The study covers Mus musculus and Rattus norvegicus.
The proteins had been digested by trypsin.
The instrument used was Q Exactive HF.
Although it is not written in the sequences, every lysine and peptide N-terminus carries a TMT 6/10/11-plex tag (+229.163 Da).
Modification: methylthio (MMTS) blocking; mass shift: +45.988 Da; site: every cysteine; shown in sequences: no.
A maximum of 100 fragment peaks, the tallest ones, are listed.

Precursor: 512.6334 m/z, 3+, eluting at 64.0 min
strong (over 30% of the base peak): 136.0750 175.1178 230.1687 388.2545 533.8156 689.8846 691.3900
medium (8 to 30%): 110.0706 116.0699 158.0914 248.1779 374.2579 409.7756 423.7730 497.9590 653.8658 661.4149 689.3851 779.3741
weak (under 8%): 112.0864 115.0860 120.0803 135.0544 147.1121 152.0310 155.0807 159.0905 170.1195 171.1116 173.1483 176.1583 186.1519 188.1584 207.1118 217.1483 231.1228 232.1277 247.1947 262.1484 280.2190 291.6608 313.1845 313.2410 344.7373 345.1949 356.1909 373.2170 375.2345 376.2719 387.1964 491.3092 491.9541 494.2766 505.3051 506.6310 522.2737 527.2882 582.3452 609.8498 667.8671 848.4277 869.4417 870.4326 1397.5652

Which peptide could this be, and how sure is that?
KTSAYGPPTR, 0.99

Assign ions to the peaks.
175.1178 y1 +R, 373.2170 y3 +PT, 527.2882 y5 +GP, 848.4277 y8 +SAY, 344.7373 b2^2+ +KT, 388.2545 b3^2+ +S, 423.7730 b4^2+ +A, 505.3051 b5^2+ +Y, 533.8156 b6^2+ +G, 582.3452 b7^2+ +P, 158.0914 y1-NH3, 356.1909 y3-NH3, 506.6310 precursor-H2O^3+, 112.0864 imm. R-NH3, 136.0750 imm. Y, 230.1687 tag ion

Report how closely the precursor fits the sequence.
Calculation gives m/z 512.6364, hence an error of -5.8 ppm.

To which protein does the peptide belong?
WW domain-binding protein 11 (Wbp11, Q5PQQ2, Rattus norvegicus), residues 169 to 178.

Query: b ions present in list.
b2, b3, b4, b5, b6 and b7.

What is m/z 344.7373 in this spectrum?
The ion at m/z 344.7373 is b2^2+, corresponding to the first 2 residues (KT), charge 2+.